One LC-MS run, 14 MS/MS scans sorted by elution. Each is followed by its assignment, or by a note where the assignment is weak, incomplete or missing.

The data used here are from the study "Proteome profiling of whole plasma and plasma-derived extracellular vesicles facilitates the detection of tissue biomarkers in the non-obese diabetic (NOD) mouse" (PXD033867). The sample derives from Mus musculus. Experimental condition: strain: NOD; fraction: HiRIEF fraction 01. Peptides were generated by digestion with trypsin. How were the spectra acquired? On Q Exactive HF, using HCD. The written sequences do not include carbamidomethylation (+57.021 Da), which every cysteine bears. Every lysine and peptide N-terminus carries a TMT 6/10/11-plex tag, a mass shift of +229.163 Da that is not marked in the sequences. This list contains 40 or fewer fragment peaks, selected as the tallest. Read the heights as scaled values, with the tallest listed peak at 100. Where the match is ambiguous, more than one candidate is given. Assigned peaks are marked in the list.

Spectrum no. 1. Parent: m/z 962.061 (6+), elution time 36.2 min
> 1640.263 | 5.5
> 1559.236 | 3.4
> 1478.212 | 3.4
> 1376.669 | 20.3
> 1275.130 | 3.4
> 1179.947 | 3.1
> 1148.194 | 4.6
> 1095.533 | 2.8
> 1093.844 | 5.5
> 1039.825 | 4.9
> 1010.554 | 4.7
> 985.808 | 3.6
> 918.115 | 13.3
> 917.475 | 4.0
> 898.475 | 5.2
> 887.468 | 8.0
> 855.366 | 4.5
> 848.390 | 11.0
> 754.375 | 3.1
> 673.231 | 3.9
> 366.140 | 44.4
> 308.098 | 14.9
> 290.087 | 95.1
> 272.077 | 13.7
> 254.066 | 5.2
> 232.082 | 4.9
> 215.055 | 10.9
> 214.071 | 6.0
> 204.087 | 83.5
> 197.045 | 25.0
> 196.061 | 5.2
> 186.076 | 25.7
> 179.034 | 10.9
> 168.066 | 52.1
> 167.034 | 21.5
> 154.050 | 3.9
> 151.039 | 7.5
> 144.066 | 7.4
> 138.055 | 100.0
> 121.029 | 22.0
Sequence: no reliable match

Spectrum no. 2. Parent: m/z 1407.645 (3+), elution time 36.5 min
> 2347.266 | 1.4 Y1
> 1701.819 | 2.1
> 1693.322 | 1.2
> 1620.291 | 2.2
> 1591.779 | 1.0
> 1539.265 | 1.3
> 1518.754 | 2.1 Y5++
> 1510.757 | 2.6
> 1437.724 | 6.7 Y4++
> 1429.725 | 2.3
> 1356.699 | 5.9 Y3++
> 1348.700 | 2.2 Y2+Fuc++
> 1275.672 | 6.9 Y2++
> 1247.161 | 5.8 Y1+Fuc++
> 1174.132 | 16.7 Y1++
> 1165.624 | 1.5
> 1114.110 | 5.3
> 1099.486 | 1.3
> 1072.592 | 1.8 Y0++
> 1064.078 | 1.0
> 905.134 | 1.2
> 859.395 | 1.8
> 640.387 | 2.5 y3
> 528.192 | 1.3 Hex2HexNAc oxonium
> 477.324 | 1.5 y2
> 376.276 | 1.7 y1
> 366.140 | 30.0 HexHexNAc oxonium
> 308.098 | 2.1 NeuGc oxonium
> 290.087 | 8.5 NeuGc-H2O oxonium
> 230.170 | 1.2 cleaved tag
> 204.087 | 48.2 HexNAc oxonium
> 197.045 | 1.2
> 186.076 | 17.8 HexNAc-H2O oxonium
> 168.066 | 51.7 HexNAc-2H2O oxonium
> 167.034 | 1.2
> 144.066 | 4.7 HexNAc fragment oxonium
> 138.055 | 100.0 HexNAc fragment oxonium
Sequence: TIEQERN[Glycan:HexNAc4Hex5Fuc1NeuGc1]ASFVYTK picked at isotope +1 [very likely, 90%]
Mods: an N-glycan of composition HexNAc4Hex5Fuc1NeuGc1 on N7
Matched intensity: 92%
Residues the ladder does not order: T1-V11

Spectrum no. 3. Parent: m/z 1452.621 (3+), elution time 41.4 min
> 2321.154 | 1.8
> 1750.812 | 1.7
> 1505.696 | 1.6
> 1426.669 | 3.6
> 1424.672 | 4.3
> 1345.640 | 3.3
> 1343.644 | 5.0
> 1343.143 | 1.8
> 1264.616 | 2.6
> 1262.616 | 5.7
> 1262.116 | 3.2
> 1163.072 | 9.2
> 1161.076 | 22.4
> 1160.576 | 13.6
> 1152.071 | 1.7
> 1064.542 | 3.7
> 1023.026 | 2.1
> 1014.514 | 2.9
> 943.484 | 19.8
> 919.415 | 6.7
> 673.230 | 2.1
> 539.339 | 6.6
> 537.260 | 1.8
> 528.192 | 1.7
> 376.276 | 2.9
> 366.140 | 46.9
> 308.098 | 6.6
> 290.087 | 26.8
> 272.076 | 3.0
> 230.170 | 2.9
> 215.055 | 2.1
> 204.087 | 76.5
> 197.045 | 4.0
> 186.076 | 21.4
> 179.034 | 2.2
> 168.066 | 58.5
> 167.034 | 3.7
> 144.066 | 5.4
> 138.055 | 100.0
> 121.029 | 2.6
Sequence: not identified

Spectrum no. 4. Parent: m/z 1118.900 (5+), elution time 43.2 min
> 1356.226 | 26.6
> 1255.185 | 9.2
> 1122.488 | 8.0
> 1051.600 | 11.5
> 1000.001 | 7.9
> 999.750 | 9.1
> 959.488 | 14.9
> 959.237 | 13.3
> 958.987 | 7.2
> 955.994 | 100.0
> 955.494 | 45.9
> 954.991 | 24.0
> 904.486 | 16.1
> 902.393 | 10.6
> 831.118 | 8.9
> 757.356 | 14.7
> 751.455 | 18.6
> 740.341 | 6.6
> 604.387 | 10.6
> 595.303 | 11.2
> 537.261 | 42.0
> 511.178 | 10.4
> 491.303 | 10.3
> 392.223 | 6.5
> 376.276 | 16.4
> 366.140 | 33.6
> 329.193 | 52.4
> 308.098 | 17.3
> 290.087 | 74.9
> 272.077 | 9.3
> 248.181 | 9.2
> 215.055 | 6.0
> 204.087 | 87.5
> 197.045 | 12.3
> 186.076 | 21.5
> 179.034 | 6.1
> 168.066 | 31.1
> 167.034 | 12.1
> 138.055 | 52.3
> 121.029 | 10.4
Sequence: not identified

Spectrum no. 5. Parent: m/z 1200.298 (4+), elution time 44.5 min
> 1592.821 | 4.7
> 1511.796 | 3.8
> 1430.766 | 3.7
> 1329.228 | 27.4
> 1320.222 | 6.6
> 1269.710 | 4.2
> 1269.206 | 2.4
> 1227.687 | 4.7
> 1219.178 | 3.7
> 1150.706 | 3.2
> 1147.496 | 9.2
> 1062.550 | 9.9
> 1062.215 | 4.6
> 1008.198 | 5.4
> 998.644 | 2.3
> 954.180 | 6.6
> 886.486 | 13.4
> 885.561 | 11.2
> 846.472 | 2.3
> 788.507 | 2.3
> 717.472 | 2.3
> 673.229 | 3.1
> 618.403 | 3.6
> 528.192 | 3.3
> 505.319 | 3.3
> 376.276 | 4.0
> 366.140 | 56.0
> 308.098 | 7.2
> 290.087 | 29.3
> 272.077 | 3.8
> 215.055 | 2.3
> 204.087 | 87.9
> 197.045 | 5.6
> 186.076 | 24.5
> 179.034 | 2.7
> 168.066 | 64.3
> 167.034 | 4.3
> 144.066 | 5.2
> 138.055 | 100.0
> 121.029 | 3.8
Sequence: unidentified

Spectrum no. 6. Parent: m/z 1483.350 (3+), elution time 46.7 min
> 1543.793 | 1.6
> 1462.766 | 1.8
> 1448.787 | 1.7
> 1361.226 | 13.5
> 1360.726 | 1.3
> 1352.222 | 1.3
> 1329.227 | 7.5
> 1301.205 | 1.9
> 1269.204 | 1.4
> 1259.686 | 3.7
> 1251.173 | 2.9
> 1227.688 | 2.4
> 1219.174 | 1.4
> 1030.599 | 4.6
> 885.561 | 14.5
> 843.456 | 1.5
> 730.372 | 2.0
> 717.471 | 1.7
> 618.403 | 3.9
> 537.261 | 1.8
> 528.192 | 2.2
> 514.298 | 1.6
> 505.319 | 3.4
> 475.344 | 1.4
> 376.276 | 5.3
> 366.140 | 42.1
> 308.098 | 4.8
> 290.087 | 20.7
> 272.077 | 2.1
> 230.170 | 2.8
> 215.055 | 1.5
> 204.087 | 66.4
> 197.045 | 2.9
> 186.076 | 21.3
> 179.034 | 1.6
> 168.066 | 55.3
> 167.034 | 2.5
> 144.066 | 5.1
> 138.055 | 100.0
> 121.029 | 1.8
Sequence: no reliable match

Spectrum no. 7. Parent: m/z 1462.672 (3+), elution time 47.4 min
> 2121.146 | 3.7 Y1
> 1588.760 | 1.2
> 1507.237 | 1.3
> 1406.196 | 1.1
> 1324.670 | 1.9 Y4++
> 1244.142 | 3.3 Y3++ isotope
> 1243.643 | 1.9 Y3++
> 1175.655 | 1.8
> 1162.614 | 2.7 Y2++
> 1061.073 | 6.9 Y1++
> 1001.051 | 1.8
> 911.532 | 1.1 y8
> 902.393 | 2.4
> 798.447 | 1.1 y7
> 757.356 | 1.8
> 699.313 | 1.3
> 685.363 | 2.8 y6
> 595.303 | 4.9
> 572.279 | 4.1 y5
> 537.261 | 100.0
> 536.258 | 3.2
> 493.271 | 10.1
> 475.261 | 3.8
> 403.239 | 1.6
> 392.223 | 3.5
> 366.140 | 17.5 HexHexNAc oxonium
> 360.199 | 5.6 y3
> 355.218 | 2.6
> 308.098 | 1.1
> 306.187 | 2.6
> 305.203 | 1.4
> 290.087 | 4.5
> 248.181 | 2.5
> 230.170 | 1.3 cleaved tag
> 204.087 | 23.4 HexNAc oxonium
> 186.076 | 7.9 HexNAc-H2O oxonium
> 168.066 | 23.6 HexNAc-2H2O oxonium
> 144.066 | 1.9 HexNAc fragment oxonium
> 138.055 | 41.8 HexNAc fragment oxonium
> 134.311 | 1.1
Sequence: YTGNASALLILPDQGR plus an N-glycan near 2467 Da; its composition is open, taking the precursor as the M+1 isotope peak [very likely, 90%]

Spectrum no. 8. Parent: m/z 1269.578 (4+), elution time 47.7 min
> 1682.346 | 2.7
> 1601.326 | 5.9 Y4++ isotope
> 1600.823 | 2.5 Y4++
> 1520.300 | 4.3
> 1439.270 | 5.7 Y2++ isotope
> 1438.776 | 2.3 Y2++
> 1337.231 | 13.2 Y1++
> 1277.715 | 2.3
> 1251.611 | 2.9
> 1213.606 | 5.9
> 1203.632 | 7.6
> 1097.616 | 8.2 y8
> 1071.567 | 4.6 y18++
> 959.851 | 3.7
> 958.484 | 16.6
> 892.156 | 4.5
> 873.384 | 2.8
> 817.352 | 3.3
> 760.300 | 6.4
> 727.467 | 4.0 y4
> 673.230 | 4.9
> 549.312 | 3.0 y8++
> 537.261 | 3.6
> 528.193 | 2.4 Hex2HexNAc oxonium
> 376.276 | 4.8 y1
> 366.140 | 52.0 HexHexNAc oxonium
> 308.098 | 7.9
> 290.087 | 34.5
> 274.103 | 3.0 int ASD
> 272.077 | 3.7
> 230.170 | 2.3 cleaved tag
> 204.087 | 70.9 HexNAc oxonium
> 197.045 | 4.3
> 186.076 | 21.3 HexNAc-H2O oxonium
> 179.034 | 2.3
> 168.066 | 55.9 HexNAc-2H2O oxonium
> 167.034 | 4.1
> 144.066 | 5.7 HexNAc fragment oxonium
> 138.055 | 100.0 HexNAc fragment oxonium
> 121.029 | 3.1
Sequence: VNLSFPSAQSLPASDTHLK with an N-glycan of about 2604 Da, composition not settled, taking the precursor as the M+1 isotope peak [very likely, 90%]

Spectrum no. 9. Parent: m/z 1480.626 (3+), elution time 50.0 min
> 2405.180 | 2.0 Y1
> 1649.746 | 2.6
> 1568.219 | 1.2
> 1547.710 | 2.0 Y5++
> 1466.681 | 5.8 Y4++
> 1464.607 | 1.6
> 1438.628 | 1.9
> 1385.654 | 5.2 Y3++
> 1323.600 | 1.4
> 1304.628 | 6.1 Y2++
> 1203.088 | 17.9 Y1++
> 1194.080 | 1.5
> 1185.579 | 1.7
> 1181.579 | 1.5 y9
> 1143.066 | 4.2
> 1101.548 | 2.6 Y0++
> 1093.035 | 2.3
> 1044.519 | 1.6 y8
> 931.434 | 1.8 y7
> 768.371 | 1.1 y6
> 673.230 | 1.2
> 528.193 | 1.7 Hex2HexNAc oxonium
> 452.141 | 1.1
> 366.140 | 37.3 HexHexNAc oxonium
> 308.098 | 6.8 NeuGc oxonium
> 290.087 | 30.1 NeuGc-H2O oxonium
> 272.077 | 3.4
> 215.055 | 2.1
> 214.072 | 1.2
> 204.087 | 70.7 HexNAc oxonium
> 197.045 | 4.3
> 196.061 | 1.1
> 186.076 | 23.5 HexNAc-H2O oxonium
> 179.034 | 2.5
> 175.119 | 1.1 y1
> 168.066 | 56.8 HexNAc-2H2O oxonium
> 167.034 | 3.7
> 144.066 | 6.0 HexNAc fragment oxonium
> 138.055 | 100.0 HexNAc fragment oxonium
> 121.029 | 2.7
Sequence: N[Glycan:HexNAc4Hex5NeuGc2]NSESFLHLYMYEVAR picked at isotope +1 [very likely, 90%]
Mods: an N-glycan of composition HexNAc4Hex5NeuGc2 on N1
Matched intensity: 90%
Source protein: Afamin (Afm, O89020)
Residues: 153-168
Taxon: Mus musculus
Residues the ladder does not order: N1-L7, M11-A15

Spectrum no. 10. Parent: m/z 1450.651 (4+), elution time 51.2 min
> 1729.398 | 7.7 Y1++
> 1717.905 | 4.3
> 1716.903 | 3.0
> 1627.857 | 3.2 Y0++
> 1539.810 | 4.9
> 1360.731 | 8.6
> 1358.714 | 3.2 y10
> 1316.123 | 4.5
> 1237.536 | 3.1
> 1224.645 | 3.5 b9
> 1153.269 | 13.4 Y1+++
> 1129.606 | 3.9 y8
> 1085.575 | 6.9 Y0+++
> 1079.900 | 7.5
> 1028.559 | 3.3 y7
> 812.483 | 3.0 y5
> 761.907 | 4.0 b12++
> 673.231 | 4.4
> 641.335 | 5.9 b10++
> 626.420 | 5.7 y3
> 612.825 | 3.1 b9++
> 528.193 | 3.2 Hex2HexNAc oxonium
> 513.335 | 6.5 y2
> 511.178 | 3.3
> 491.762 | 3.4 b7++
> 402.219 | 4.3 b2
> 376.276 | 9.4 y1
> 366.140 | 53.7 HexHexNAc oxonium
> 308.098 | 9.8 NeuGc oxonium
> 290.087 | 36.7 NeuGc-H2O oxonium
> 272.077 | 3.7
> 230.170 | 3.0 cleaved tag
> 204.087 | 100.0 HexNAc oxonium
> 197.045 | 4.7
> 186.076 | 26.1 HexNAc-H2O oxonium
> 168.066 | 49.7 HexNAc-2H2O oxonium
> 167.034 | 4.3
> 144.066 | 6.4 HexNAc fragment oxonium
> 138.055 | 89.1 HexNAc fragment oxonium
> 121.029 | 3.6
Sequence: GDTHTQILEGLQFN[Glycan:HexNAc4Hex5NeuGc3]LTQTSEADIHK picked at isotope +1 [very likely, 90%]
Mods: an N-glycan of composition HexNAc4Hex5NeuGc3 on N14
Matched intensity: 89%
Residues the ladder does not order: G1-D2, T3-I7, L8-E9, L11-Q12, F13-L15, T16-Q17, S19-E20, A21-D22

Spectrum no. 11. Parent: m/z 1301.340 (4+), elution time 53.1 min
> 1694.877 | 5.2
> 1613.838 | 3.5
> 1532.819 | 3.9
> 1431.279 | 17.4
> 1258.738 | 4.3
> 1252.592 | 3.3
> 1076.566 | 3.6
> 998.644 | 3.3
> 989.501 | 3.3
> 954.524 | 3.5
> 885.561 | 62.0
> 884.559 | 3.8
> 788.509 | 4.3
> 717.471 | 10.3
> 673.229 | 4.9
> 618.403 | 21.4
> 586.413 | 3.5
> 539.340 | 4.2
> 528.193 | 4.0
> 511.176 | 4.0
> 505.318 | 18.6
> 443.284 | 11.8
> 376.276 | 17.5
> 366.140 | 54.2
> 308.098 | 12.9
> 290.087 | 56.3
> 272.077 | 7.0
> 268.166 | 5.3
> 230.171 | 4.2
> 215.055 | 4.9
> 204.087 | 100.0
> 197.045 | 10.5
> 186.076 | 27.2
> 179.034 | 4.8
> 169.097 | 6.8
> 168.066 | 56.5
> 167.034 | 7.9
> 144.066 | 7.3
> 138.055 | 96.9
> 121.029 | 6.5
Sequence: no peptide assigned

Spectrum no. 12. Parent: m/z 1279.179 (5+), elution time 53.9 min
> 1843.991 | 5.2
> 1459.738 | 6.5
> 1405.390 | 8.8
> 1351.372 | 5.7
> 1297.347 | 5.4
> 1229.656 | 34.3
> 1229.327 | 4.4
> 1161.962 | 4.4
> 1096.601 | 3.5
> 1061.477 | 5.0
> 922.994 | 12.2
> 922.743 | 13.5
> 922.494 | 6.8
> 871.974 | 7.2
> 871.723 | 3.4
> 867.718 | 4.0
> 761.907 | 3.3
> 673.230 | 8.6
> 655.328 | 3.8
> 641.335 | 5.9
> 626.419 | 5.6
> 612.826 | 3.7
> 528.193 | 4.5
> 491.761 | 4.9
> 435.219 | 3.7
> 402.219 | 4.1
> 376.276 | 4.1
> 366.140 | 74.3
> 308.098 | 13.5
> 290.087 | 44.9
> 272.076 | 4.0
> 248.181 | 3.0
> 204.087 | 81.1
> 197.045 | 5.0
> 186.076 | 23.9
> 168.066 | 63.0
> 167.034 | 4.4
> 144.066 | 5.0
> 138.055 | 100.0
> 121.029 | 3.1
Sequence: unassigned

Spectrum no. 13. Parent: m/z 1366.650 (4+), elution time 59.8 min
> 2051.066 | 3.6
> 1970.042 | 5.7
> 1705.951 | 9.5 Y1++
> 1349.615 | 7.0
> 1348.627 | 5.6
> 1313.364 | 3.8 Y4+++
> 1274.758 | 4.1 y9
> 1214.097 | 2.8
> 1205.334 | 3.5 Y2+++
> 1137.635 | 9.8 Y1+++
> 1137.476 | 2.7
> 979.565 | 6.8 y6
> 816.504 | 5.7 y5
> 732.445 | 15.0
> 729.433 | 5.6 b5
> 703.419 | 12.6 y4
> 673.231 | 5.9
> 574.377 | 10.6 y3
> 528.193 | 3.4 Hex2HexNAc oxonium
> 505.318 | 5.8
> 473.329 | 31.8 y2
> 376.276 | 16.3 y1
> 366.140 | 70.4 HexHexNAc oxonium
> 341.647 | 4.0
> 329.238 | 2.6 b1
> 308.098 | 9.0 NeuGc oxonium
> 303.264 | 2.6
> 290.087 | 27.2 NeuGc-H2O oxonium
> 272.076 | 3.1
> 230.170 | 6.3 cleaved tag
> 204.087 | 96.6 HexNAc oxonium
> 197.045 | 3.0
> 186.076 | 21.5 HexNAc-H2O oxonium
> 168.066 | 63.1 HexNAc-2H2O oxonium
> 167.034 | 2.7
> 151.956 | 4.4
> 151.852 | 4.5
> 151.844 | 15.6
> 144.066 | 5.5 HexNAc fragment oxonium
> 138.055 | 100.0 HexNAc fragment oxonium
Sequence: VVSVDISFRPLN[Glycan:HexNAc4Hex7NeuGc1]ETFPVVYIETPK picked at isotope +2 [very likely, 90%]
Mods: an N-glycan of composition HexNAc4Hex7NeuGc1 on N12
Matched intensity: 85%
Source protein: Pregnancy zone protein (Pzp, Q61838)
Residues: 146-169
Taxon: Mus musculus
Residues the ladder does not order: V2-D5, I6-F15, P16-V18

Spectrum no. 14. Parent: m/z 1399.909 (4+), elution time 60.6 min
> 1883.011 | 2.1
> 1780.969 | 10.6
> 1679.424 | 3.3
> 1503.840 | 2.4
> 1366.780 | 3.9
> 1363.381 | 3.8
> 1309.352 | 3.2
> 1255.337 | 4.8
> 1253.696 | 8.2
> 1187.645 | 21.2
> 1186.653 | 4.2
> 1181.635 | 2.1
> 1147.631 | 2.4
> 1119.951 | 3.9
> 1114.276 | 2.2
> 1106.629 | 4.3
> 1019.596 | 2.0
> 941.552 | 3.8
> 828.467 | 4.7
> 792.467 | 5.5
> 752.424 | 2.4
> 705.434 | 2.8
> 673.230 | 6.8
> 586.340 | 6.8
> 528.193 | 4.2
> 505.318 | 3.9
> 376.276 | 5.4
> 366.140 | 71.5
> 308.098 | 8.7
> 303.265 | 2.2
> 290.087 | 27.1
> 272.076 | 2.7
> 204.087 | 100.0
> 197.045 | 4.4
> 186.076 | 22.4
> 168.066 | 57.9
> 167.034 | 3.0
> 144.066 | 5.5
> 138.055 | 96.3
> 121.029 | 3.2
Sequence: no peptide assigned